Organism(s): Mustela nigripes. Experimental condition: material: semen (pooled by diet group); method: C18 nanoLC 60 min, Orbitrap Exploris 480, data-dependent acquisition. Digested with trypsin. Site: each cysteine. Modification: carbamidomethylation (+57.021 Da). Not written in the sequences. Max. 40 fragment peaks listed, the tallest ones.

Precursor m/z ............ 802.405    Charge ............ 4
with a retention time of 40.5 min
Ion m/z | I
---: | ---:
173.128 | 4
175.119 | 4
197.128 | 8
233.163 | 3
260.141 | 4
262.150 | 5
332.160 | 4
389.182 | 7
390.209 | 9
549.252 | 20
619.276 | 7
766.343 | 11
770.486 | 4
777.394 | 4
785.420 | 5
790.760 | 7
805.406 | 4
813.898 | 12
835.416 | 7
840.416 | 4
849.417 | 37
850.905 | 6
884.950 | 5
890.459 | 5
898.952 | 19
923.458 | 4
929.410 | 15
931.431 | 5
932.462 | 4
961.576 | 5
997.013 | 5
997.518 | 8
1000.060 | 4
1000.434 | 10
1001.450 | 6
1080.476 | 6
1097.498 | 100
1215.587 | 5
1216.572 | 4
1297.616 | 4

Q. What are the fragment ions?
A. y1 at 175.119 | y3 at 390.209 | y5 at 619.276 | y6 at 766.343 | y7 at 929.410 | y8 at 1000.434 | y9 at 1097.498 | y9²⁺ at 549.252 | y11 at 1297.616 | b2 at 260.141 | b3 at 389.182 | b11 at 1215.587 | b15²⁺ at 813.898 | b16²⁺ at 849.417 | b17²⁺ at 898.952 | y9-NH3 at 1080.476 | b16-H2O²⁺ at 840.416 | b19-H2O²⁺ at 997.013 | PV internal at 197.128 | PAY internal at 332.160 | b19-H2O²⁺ M+1 at 997.518

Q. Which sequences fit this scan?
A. MKETAEAFLGHPVTNAVITVPAYFNDSQR (99%)